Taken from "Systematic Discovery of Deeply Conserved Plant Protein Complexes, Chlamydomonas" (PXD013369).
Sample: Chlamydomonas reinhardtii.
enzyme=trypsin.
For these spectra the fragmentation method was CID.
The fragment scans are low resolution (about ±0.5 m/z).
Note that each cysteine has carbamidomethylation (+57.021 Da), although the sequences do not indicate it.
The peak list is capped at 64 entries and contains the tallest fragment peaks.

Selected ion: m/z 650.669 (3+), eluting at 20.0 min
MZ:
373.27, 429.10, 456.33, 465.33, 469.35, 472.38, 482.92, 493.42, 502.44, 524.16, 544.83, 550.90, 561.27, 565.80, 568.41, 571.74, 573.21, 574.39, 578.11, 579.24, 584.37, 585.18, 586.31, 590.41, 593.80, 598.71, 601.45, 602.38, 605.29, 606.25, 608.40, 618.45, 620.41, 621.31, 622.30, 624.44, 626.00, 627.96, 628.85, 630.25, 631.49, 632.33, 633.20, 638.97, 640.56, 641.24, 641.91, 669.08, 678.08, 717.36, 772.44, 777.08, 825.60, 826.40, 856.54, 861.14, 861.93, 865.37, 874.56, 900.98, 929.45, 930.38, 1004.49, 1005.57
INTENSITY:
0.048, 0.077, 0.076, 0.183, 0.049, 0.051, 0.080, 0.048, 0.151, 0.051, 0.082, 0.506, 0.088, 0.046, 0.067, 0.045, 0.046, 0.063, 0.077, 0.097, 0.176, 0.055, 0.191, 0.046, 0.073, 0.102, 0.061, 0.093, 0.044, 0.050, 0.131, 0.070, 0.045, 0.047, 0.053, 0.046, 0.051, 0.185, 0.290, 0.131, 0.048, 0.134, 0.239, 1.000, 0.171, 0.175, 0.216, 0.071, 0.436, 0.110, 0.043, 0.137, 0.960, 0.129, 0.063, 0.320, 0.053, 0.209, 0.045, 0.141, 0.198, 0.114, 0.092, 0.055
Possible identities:
1. QTAPPTPAKEPDSGTVTPR (very high)
Mods: none
Chemical formula: C83H136N24O30
Calculated monoisotopic mass: 1948.9854 Da
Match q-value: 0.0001
Protein: CCR4-NOT transcription complex subunit 3 (CHLRE_04g227350v5, A0A2K3DUR5)
Ion assignments:
ion	m/z
y16++	825.60
y16+++ or b11-H2O++	550.90
y13++	678.08
y17++	861.14
y9	929.45
y9++	465.33
b10-H2O++	502.44
y15++	777.08
b12-H2O++ or y18+++	608.40
y6	630.25
y9 isotope	930.38
y7	717.36
b6-NH3	579.24
y11++	593.80
y4	472.38
y3	373.27
y5	573.21